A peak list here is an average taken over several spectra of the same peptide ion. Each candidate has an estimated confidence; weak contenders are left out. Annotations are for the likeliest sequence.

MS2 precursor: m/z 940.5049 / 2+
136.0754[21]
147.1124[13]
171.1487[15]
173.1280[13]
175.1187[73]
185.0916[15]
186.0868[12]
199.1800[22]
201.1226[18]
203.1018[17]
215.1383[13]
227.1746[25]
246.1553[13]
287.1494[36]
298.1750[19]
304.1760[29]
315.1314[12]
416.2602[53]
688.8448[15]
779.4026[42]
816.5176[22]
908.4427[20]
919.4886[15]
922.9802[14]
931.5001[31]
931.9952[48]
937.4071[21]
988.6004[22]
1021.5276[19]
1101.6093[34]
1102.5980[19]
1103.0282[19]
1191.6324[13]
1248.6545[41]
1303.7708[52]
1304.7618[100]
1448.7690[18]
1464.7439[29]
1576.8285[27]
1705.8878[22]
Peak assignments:
136.0754 → imm. Y
173.1280 → int SL-28
175.1187 → y(1)
199.1800 → int LI-28
201.1226 → int SL
227.1746 → int LI
246.1553 → y(2)
287.1494 → b(2)-17
304.1760 → b(2)
416.2602 → y(4)
779.4026 → y(7)
908.4427 → y(8)
931.5001 → precursor-18^2
931.9952 → precursor-17^2
1021.5276 → y(9)
1101.6093 → b(10)
1102.5980 → b(10) M+1
1191.6324 → y(11)
1248.6545 → y(12)
1448.7690 → y(14)
1464.7439 → b(13)
1576.8285 → y(15)
1705.8878 → b(16)
Leading candidate: FRQSLGGLIEAYEAVAR
Conf.: 99%
Other candidates: none close
PTMs: none; Explained intensity: 63%; Cleavages seen: 10 of 16; From protein: Phosphoribosylaminoimidazole-succinocarboxamide synthase (purC, P0A7D7)

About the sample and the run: Organism(s): Escherichia coli. Fragmentation was carried out by HCD.